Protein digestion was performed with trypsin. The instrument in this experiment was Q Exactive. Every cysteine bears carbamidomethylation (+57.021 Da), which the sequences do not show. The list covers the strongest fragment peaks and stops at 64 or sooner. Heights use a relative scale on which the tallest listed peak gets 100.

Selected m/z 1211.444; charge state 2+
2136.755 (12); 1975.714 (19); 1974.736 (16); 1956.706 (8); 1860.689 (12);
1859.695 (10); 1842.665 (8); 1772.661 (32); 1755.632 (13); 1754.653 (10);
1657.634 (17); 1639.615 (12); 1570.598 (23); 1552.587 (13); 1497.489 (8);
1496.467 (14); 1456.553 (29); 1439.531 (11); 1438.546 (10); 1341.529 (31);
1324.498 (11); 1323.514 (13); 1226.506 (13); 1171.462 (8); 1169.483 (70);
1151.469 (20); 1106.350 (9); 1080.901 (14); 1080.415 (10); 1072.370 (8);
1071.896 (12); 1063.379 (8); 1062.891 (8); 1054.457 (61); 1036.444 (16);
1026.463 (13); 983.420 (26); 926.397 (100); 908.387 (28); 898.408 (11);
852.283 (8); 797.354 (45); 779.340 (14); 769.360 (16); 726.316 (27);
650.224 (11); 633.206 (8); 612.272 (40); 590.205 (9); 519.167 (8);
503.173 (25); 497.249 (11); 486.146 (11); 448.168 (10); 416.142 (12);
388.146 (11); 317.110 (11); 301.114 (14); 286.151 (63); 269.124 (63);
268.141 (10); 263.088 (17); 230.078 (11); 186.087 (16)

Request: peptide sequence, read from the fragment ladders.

The uncharged mass of the precursor at m/z 1211.444 (2+) is 2420.873 Da.

y series | from C-terminus | start H2O + H+ (19.018):
y2 263.088: +244.070 = possibly D + E, or M(+15.99) + P
y4 448.168: +185.080 = possibly A + N, or G + Q
y6 650.224: +202.056 = possibly D + S
y8 852.283: +202.059 = possibly A + M, or D + S
Gap from the last y ion to MH+: 1569.60 = a stretch that the mass alone does not identify

b series, read from the N-terminus, starting from a proton (1.007):
b2 286.151: +285.144 = possibly E + R, or V + W
b4 497.249: +211.098 = possibly N + P
b5 612.272: +115.023 = D
b6 726.316: +114.044 = N
b7 797.354: +71.038 = A
b8 926.397: +129.043 = E
b9 983.420: +57.023 = G
b10 1054.457: +71.037 = A
b11 1169.483: +115.026 = D
b12 1226.506: +57.023 = G
b13 1341.529: +115.023 = D
b14 1456.553: +115.024 = D
b15 1570.598: +114.045 = N
b16 1657.634: +87.036 = S
b17 1772.661: +115.027 = D
b18 1859.695: +87.034 = S
b19 1974.736: +115.041 = D

That gives {285.144}{211.098}DNAEGADGDDNSDSD{185.080}{244.070}; these steps do not settle the rest.

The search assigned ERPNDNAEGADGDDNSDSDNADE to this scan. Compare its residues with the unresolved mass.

285.144: ER, 285.144 by calculation
211.098: PN, 211.096 by calculation
185.080: NA, 185.080 by calculation
244.070: DE, 244.070 by calculation
The peptide's calculated mass is 2420.871 Da.

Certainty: 0.99
Annotated peaks:
* 186.087 = int NA
* 230.078 = int ND
* 263.088 = y2
* 268.141 = b2-H2O
* 269.124 = b2-NH3
* 286.151 = b2
* 301.114 = int DNA
* 317.110 = int DNS
* 388.146 = int SDNA
* 416.142 = int DNAD
* 448.168 = y4
* 497.249 = b4
* 612.272 = b5
* 633.206 = y6-NH3
* 650.224 = y6
* 726.316 = b6
* 769.360 = a7
* 779.340 = b7-H2O
* 797.354 = b7
* 852.283 = y8
* 898.408 = a8
* 908.387 = b8-H2O
* 926.397 = b8
* 983.420 = b9
* 1026.463 = a10
* 1036.444 = b10-H2O
* 1054.457 = b10
* 1071.896 = b21-NH3^2
* 1080.415 = b21^2
* 1151.469 = b11-H2O
* 1169.483 = b11
* 1226.506 = b12
* 1323.514 = b13-H2O
* 1324.498 = b13-NH3
* 1341.529 = b13
* 1438.546 = b14-H2O
* 1439.531 = b14-NH3
* 1456.553 = b14
* 1552.587 = b15-H2O
* 1570.598 = b15
* 1639.615 = b16-H2O
* 1657.634 = b16
* 1754.653 = b17-H2O
* 1755.632 = b17-NH3
* 1772.661 = b17
* 1842.665 = b18-NH3
* 1859.695 = b18
* 1860.689 = b18 M+1
* 1956.706 = b19-H2O
* 1974.736 = b19
* 2136.755 = y21